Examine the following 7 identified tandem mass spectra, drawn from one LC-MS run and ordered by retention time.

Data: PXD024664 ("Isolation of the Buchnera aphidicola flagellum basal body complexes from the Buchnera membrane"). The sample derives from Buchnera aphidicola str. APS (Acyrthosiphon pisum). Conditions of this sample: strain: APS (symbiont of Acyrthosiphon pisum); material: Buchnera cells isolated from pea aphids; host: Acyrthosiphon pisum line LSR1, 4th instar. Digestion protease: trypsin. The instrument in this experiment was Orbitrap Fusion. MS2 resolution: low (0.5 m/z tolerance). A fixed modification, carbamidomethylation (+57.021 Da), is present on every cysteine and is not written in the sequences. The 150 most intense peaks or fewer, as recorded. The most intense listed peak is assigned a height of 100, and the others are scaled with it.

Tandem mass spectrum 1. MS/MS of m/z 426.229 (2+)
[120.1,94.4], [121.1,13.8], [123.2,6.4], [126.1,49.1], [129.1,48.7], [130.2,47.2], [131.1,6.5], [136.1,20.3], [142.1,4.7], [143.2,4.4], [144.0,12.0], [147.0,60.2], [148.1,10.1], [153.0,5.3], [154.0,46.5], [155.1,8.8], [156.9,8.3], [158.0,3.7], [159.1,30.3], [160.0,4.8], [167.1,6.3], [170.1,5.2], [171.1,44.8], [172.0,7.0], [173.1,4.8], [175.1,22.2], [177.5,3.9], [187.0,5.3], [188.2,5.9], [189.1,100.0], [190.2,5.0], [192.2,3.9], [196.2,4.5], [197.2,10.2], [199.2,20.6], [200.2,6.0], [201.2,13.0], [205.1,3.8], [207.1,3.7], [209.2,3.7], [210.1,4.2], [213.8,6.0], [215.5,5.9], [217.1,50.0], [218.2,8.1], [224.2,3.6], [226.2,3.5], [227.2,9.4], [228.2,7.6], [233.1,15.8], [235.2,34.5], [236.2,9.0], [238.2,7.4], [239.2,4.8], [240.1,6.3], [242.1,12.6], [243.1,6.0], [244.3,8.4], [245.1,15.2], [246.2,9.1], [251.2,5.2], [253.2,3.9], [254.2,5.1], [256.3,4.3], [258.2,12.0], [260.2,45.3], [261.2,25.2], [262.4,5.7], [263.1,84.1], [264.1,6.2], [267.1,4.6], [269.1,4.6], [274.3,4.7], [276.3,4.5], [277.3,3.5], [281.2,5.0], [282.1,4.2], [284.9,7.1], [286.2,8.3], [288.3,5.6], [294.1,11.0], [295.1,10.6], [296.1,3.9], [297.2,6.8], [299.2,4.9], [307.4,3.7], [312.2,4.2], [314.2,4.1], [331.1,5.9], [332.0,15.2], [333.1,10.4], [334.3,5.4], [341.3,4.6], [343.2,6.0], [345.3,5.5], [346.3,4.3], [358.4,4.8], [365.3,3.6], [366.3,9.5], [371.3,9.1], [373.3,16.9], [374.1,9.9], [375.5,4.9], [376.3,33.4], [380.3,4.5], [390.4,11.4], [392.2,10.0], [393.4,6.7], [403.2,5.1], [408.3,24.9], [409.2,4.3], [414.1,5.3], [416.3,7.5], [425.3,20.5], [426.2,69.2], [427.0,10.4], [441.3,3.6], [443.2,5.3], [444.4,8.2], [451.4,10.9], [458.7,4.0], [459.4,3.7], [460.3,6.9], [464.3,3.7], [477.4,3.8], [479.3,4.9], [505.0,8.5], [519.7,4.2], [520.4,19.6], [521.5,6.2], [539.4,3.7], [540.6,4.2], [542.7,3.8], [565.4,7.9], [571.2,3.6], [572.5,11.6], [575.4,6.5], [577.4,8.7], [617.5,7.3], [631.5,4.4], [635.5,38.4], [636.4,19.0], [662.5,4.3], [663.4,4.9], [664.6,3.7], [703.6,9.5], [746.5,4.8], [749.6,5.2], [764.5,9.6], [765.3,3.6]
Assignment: SEDFLLK [0.99]
Explained intensity: 28% | Bonds covered: 6 of 6 | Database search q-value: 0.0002
Peaks accounted for:
y1 147.0
y2 260.2
y3 373.3
y4 520.4
y5 635.5
y6 764.5
b2 217.1
b3 332.0
y1-H2O 129.1
a2 189.1
Imm-F 120.1
y4 M+1 521.5
y5 M+1 636.4
y6 M+1 765.3

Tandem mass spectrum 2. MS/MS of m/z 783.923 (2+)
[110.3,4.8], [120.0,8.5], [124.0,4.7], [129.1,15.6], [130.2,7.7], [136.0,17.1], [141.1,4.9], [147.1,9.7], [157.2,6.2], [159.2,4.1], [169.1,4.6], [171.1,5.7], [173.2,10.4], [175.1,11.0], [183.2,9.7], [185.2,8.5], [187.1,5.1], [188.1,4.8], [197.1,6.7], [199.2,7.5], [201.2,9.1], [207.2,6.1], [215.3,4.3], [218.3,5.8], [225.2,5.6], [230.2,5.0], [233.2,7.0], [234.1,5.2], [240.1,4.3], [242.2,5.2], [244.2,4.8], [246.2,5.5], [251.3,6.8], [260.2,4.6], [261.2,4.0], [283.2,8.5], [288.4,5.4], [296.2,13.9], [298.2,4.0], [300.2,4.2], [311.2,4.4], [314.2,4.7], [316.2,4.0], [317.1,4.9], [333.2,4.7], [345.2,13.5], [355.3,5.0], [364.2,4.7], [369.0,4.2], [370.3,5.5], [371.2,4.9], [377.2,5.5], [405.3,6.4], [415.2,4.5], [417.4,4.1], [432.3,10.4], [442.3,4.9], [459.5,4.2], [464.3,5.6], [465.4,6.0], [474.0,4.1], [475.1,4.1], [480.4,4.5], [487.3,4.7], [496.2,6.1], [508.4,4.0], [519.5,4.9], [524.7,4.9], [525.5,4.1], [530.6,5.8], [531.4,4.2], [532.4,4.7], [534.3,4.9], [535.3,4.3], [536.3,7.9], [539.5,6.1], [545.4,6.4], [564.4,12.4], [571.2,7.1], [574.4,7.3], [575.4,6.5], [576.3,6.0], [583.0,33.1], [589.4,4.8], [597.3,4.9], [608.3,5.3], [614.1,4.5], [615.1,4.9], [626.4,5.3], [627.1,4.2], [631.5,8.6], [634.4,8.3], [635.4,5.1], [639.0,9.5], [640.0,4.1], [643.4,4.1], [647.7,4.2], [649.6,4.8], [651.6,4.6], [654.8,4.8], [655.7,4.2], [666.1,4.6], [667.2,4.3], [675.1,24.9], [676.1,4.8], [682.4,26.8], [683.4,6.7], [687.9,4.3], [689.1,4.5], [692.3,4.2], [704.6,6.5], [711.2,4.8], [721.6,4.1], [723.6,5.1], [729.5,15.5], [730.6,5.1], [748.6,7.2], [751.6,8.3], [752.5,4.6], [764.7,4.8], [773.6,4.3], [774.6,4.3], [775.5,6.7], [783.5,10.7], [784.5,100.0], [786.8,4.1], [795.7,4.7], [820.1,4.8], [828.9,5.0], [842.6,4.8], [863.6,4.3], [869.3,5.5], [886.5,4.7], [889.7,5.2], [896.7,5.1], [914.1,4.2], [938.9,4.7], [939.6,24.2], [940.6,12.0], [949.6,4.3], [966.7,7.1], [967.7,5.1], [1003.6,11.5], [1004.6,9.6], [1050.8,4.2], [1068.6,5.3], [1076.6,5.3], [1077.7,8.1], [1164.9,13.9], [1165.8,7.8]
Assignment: FAPSPTGNLHIGSIR [0.99]
Explained intensity: 16% | Bonds covered: 8 of 14 | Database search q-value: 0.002
Peaks accounted for:
y1 175.1
y4 432.3
y5 545.4
y6 682.4
y9 966.7
y11 1164.9
y11++ 583.0
y13++ 675.1
b3 316.2
y1-H2O 157.2
b2-H2O 201.2
b3-H2O 298.2
y6 M+1 683.4
y9 M+1 967.7
y11 M+1 1165.8

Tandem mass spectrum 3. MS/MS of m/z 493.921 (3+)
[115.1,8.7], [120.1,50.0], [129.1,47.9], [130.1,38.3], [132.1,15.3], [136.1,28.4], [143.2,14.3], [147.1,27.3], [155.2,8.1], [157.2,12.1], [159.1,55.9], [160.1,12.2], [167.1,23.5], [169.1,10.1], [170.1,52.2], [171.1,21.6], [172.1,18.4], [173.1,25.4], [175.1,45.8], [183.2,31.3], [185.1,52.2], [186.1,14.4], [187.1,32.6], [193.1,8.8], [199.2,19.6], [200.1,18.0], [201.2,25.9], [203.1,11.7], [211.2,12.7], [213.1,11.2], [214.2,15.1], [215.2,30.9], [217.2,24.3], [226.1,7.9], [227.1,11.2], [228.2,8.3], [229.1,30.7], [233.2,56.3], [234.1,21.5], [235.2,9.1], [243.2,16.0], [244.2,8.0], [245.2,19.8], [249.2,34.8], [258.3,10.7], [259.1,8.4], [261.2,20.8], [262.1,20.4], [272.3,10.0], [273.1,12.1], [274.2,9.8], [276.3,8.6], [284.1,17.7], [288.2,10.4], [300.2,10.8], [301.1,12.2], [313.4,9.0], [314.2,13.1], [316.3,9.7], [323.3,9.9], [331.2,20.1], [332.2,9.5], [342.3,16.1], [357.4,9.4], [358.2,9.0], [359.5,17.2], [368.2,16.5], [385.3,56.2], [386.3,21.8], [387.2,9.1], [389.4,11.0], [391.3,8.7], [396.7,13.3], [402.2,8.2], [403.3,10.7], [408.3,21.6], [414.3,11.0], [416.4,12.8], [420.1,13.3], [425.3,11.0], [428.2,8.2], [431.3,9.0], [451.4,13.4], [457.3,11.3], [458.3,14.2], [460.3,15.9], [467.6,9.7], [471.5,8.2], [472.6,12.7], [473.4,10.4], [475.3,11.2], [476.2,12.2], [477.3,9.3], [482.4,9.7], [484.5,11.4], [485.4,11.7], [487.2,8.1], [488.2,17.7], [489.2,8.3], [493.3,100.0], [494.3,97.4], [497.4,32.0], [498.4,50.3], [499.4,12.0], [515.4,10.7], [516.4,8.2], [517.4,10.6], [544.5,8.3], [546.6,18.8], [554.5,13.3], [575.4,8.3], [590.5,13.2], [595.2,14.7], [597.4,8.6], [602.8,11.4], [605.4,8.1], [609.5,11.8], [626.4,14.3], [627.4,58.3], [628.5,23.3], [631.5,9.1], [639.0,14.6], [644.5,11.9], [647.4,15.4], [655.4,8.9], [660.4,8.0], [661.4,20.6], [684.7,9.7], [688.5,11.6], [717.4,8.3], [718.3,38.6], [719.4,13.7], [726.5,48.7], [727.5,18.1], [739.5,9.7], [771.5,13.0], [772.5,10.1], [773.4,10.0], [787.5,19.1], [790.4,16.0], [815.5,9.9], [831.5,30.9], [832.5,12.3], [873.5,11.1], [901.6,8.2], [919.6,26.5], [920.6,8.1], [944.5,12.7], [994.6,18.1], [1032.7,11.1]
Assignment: WNFIEEGSKLEK [0.99]
Explained intensity: 16% | Bonds covered: 10 of 11 | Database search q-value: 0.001
Peaks accounted for:
y1 147.1
y2 276.3
y3 389.4
y4 517.4
y6 661.4
y6++ 331.2
y7 790.4
y8 919.6
y8++ 460.3
y9 1032.7
y10++ 590.5
y11++ 647.4
b2 301.1
b8++ 482.4
b9++ 546.6
b10++ 602.8
y1-H2O 129.1
a2 273.1
parent-H2O+++ 488.2
Imm-F 120.1
Imm-W 159.1
y8 M+1 920.6

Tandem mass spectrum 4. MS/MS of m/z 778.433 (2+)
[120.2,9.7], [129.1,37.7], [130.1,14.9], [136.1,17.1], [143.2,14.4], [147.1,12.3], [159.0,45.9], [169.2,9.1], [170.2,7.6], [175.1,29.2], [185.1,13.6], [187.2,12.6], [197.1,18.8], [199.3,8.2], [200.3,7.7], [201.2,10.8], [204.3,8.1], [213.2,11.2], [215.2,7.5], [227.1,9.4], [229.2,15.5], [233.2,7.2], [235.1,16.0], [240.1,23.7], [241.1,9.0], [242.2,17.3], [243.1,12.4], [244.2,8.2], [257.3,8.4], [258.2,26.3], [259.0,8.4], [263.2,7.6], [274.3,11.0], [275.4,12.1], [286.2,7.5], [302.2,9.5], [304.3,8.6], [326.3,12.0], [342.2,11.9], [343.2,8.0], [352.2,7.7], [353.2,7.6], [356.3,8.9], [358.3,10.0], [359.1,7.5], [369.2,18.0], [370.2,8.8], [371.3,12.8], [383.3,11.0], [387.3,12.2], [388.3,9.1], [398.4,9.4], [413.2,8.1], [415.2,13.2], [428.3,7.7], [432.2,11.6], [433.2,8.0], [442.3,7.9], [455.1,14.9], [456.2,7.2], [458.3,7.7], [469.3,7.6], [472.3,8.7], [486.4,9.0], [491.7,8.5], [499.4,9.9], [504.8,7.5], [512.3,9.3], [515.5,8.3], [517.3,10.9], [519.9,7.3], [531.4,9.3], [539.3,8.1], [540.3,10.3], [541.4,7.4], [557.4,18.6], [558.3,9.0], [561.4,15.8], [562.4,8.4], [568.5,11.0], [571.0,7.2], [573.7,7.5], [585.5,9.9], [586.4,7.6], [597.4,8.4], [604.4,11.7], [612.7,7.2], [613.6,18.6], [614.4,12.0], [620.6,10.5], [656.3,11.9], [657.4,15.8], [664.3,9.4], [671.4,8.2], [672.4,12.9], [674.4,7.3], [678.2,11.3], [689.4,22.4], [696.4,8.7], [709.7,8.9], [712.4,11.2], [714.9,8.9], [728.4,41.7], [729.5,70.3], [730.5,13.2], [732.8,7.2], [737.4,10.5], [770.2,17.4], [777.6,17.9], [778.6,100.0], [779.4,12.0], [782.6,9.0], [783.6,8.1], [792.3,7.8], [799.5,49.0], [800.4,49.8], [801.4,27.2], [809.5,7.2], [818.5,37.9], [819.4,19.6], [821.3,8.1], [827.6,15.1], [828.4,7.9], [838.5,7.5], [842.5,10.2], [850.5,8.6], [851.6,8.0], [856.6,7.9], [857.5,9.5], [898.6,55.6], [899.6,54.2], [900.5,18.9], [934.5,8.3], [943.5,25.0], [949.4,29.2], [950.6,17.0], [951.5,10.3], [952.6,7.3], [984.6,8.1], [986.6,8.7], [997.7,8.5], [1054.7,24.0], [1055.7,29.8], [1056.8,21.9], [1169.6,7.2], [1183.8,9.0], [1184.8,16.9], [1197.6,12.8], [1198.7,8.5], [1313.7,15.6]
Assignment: KEELLTLPDELQK [0.99]
Explained intensity: 16% | Bonds covered: 8 of 12 | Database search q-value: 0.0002
Peaks accounted for:
y1 147.1
y2 275.4
y4 517.3
y6 729.5
y7 842.5
y8 943.5
y10 1169.6
b2 258.2
b3 387.3
b5 613.6
b7 827.6
y1-H2O 129.1
y2-H2O 257.3
b2-H2O 240.1
b3-H2O 369.2
a5 or y10++ 585.5
y6 M+1 730.5
b7 M+1 828.4

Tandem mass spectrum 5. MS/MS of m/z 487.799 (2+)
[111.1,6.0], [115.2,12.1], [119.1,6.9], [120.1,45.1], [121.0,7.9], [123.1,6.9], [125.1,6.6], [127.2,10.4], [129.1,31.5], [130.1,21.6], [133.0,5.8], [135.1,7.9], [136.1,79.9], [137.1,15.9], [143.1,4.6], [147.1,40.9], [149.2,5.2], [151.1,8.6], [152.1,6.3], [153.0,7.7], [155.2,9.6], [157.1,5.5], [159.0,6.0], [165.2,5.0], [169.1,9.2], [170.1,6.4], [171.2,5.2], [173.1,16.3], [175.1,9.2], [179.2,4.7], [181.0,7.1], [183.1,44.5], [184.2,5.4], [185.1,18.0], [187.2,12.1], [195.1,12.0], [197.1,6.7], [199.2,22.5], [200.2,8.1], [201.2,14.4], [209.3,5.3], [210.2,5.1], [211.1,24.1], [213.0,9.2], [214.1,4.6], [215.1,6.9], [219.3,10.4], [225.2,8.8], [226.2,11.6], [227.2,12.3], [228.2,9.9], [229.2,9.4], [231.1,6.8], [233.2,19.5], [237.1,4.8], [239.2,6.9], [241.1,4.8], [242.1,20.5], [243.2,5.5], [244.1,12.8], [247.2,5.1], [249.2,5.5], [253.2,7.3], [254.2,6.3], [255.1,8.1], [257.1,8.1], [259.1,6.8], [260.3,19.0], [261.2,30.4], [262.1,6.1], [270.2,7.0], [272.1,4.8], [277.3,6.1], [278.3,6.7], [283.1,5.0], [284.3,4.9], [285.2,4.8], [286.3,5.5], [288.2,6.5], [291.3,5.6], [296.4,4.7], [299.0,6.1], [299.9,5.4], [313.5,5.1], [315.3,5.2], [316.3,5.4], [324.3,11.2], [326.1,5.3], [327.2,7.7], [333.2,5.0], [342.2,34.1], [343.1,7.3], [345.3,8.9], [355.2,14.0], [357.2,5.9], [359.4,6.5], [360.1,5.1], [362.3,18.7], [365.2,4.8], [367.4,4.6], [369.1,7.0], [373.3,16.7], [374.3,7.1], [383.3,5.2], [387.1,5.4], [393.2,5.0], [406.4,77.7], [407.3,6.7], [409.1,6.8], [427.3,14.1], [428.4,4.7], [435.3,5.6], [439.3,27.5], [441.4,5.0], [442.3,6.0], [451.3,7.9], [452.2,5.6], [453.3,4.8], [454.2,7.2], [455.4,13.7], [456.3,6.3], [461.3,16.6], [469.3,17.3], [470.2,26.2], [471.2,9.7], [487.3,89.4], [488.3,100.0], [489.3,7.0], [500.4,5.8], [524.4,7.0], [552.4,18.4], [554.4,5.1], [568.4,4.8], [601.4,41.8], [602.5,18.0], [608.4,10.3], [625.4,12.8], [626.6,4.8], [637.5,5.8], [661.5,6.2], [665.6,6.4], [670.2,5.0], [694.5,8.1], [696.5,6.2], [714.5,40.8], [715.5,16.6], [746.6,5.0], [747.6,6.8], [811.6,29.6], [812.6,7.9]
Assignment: YPIIDLIK [0.99]
Explained intensity: 21% | Bonds covered: 6 of 7 | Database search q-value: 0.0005
Peaks accounted for:
y1 147.1
y2 260.3
y3 373.3
y5 601.4
y6 714.5
y7 811.6
y7++ 406.4
b2 261.2
y1-H2O 129.1
y6-H2O 696.5
b4-H2O 469.3
a2 233.2
y5 M+1 602.5
y7 M+1 812.6

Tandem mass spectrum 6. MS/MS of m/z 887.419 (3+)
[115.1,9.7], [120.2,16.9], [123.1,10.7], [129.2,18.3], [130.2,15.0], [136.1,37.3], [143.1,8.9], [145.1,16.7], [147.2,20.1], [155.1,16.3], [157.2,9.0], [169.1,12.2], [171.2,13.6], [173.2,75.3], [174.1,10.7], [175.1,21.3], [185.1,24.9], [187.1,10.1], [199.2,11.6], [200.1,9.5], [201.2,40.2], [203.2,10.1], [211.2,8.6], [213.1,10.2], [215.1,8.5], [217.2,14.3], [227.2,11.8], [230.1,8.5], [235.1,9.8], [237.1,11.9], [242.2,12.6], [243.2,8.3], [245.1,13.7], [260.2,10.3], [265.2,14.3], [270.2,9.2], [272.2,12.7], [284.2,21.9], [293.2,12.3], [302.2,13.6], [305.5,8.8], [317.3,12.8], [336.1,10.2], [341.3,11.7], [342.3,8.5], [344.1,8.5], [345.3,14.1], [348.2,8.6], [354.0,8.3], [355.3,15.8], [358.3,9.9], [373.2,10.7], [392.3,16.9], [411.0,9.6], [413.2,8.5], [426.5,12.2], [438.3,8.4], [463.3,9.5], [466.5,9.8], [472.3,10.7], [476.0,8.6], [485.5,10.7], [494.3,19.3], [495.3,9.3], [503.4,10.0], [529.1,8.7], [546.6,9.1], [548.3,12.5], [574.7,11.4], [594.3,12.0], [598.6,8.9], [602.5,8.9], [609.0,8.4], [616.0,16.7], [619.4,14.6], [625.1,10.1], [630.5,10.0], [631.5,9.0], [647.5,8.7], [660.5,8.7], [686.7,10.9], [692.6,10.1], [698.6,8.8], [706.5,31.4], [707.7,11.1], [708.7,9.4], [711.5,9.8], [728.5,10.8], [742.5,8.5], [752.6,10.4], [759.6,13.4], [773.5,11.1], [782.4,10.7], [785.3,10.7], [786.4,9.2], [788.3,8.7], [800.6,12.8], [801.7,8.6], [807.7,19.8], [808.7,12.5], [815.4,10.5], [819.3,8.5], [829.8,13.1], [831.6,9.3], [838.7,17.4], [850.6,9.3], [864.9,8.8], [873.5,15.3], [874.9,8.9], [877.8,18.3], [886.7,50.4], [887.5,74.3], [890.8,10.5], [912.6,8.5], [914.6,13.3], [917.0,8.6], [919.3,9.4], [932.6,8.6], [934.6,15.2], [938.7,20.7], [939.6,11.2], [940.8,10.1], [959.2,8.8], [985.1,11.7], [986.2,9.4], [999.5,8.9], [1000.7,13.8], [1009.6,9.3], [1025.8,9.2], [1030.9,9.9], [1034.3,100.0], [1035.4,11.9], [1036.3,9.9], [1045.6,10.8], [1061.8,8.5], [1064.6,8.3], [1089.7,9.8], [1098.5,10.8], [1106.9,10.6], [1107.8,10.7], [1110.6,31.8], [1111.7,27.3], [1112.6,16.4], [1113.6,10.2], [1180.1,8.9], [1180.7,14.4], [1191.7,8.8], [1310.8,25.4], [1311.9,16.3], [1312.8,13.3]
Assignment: ATEYEPFFLNEQKEDLEMEGLK [0.99]
Explained intensity: 18% | Bonds covered: 10 of 21 | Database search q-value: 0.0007
Peaks accounted for:
y1 147.2
y2 260.2
y3 317.3
y6 706.5
y8 934.6
y10 1191.7
y11++ 660.5
y17++ 1034.3
b2 173.2
b3 302.2
b5 594.3
b9 or y18++ 1098.5
Imm-F 120.2
Imm-Y 136.1
y6 M+1 707.7

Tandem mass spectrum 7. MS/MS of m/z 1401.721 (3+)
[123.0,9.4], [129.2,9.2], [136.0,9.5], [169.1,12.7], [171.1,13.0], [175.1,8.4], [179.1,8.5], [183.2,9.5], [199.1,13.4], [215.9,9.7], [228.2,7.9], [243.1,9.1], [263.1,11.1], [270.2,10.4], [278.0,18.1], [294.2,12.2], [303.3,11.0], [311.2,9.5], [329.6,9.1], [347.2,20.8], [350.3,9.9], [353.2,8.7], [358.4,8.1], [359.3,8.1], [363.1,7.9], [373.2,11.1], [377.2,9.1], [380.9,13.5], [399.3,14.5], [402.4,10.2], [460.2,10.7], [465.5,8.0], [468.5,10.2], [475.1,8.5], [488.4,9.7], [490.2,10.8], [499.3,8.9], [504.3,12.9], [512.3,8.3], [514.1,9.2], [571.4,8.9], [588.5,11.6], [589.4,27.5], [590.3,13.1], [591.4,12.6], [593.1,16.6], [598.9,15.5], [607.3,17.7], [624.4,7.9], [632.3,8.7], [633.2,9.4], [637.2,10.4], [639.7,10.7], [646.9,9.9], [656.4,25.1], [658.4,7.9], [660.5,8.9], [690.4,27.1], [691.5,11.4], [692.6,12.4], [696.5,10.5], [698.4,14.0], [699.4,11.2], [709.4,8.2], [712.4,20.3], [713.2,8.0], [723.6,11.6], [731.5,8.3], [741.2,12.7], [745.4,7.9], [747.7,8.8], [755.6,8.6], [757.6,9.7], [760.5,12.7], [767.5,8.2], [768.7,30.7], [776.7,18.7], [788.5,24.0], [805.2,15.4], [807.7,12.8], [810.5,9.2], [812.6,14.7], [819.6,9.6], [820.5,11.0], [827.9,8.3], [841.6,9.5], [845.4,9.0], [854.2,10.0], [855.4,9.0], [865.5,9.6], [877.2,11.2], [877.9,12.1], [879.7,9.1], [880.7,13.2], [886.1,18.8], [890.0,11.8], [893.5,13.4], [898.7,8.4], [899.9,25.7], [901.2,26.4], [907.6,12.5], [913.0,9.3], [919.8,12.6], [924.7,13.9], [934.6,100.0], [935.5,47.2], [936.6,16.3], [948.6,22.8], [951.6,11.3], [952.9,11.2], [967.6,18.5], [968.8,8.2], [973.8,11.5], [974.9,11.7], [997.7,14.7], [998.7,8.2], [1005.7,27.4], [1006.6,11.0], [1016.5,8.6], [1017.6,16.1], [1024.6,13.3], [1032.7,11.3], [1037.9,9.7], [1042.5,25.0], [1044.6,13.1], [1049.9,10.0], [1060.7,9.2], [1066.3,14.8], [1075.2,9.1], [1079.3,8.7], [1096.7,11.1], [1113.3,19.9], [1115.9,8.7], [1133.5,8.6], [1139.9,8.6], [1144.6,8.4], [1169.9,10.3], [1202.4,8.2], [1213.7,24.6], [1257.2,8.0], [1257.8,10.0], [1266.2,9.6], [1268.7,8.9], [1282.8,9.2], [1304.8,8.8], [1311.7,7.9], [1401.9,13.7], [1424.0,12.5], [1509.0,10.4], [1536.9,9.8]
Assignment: DLTSIQGIRDNPLIGYGLIVGLDGTGDQSTQAPFTNQSLK [0.90]
Explained intensity: 21% | Bonds covered: 10 of 39 | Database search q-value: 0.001
Peaks accounted for:
y3 347.2
y4 475.1
y5 589.4
y6 690.4
y8 934.6
y9 1005.7
y10 1133.5
b6 658.4
b11 1213.7
b14 1536.9
b14++ 768.7
y36-H2O+++ 1257.2
b4-H2O 399.3
b8-H2O 810.5
Imm-Y 136.0
y5 M+1 590.3
y6 M+1 691.5
y8 M+1 935.5
y9 M+1 1006.6